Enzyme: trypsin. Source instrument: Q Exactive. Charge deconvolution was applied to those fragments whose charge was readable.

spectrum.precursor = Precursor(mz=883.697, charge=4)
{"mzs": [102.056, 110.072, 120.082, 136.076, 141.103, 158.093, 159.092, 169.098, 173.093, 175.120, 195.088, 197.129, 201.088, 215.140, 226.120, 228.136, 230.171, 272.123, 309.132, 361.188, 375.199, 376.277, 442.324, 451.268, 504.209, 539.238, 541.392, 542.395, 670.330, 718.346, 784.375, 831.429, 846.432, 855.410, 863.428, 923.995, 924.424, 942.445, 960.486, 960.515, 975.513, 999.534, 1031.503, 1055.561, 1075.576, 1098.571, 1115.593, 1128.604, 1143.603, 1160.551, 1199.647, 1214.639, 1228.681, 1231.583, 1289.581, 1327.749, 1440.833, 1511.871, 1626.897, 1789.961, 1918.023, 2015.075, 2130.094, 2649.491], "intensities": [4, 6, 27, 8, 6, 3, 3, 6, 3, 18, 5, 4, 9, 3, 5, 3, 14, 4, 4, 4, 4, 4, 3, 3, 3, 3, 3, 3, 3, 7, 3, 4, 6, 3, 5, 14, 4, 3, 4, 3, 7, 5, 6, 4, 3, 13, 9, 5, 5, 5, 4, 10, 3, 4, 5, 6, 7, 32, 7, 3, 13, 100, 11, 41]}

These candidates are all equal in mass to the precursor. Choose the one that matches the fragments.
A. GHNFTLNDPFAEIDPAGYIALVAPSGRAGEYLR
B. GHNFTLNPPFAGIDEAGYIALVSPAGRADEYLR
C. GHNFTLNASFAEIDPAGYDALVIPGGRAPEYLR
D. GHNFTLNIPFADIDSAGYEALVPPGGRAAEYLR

Option C. Matched b and y ions stand at 6 for A, 6 for B, 20 for C and 6 for D.

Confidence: secure, 99%
Identified fragments:
- 102.06: immonium E
- 110.07: immonium H
- 120.08: immonium F
- 136.08: immonium Y
- 141.10: int PA-CO
- 158.09: y1-NH3
- 169.10: int PA
- 173.09: int AE-CO
- 175.12: y1
- 195.09: b2
- 197.13: int TL-H2O
- 201.09: int AE
- 215.14: int TL
- 226.12: int PAG
- 228.14: int LN
- 309.13: b3
- 451.27: y3
- 504.21: int PAGYD
- 539.24: b5-H2O
- 670.33: b6
- 784.38: b7
- 855.41: b8
- 924.00: y17++
- 942.45: b9
- 999.53: y19-NH3++
- 1098.57: y10-NH3
- 1115.59: y10
- 1160.55: b11
- 1228.68: y11
- 1327.75: y12
- 1440.83: y13
- 1511.87: y14
- 1626.90: y15
- 1789.96: y16
- 1918.02: y18
- 2015.08: y19
- 2130.09: y20